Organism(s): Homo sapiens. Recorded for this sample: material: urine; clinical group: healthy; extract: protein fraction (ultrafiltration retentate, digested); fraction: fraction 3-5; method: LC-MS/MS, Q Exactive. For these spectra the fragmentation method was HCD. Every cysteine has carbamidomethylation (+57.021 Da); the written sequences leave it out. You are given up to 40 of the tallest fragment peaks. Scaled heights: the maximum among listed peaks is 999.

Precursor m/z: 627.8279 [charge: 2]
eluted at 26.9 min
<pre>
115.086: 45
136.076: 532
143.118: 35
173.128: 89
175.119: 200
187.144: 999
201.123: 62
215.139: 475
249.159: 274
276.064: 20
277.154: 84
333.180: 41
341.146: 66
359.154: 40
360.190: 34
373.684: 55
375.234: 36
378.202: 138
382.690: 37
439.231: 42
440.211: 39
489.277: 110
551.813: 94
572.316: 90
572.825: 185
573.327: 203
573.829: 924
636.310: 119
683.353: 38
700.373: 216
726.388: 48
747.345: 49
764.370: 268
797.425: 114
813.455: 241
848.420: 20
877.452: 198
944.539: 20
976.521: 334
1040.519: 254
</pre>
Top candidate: TLYLQM[Oxidation]NSLR
Confidence: secure, 99%
Runners-up: -
PTMs: oxidation on M6
Formula: C54H91N15O17S
Bonds covered: 7 of 9
Identified fragments:
136.08 immonium Y
173.13 SL-CO internal
175.12 y1
187.14 a2
201.12 SL internal
215.14 b2
249.16 LY-CO internal
277.15 LY internal
360.19 b3-H2O
373.68 y6-H2O++
375.23 y3
378.20 b3
382.69 y6++
439.23 y7++
489.28 y4
572.32 y5-CH4SO
636.31 y5
700.37 y6-CH4SO
747.35 y6-NH3
764.37 y6
813.46 y7-CH4SO
877.45 y7
976.52 y8-CH4SO
1040.52 y8